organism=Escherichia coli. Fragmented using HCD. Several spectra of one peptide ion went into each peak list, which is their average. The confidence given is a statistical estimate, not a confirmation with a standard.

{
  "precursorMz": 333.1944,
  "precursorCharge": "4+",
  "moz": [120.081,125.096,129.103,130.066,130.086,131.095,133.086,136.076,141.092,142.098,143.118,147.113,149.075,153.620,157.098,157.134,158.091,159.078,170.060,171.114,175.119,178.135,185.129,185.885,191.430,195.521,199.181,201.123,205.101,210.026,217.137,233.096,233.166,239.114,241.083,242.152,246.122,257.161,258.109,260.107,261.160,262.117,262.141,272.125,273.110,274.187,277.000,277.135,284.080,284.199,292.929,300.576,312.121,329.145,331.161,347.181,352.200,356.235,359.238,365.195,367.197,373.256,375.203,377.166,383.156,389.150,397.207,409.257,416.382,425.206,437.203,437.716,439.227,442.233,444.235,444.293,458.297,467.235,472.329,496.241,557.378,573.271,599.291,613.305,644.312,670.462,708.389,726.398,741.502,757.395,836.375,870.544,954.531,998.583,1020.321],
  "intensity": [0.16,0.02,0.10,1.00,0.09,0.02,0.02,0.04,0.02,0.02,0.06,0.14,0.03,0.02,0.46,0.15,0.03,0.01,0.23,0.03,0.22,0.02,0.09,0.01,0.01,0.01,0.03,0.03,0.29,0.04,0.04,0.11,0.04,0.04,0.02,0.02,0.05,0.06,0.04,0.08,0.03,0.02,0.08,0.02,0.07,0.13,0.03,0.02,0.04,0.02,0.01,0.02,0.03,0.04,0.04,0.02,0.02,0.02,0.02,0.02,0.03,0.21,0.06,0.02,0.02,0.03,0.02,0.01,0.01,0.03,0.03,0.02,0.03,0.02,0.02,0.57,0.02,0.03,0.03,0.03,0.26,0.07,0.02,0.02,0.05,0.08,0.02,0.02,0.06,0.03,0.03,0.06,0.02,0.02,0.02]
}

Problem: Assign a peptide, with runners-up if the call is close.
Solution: ALM(ox)QEALLAVVR
ID confidence: 0.99

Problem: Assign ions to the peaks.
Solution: 444.293 is y4 | 557.378 is y5 | 175.119 is y1 | 373.256 is y3 | 157.134 is a2 | 274.187 is y2 | 185.129 is b2 | 670.462 is y6 | 257.161 is y2-NH3 | 870.544 is y8 | 741.502 is y7 | 329.145 is int QEA | 158.091 is y1-NH3 | 442.233 is int QEAL | 284.199 is int LAV